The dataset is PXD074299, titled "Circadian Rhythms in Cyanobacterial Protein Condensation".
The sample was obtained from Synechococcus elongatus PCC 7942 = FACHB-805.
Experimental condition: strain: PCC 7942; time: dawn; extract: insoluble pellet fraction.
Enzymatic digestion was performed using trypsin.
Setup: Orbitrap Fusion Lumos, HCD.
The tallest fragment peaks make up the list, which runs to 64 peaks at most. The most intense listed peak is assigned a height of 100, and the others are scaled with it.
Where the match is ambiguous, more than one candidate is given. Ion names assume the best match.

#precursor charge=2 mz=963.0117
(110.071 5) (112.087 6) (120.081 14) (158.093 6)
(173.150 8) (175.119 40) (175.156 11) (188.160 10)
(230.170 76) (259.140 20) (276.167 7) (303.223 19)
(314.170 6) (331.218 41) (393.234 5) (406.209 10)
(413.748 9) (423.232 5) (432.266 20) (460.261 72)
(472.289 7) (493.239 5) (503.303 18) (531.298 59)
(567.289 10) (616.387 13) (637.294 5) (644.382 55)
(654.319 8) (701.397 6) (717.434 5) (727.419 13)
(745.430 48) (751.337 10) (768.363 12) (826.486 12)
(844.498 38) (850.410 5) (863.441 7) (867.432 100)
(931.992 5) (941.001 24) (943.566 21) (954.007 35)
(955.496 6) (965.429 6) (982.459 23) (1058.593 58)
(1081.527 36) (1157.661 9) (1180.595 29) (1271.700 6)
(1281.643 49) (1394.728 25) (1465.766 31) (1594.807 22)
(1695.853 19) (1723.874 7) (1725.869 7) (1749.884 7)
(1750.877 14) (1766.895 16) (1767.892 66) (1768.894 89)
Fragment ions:
175.12 → y1
276.17 → y2
423.23 → y3
567.29 → y5
654.32 → y6
768.36 → y7
867.43 → y8
982.46 → y9
1081.53 → y10
1180.60 → y11
1281.64 → y12
1394.73 → y13
1465.77 → y14
1594.81 → y15
331.22 → b1
460.26 → b2
531.30 → b3
644.38 → b4
745.43 → b5
844.50 → b6
943.57 → b7
1058.59 → b8
1157.66 → b9
1271.70 → b10
158.09 → y1-NH3
259.14 → y2-NH3
406.21 → y3-NH3
493.24 → y4-NH3
637.29 → y6-NH3
751.34 → y7-NH3
850.41 → y8-NH3
965.43 → y9-NH3
727.42 → b5-H2O
826.49 → b6-H2O
303.22 → a1
432.27 → a2
503.30 → a3
616.39 → a4
717.43 → a5
954.01 → parent-H2O(2+)
314.17 → int EAL
112.09 → imm(R-NH3)
120.08 → imm(F)
230.17 → tag ion
Candidate: (+229.16)-TEALTVVDVNSGSFTR
Est. probability: 0.99
Monoisotopic mass: 1924.0105 Da | Precursor error: -0.8 ppm | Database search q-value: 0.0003 | Order taken from the database: G12-S13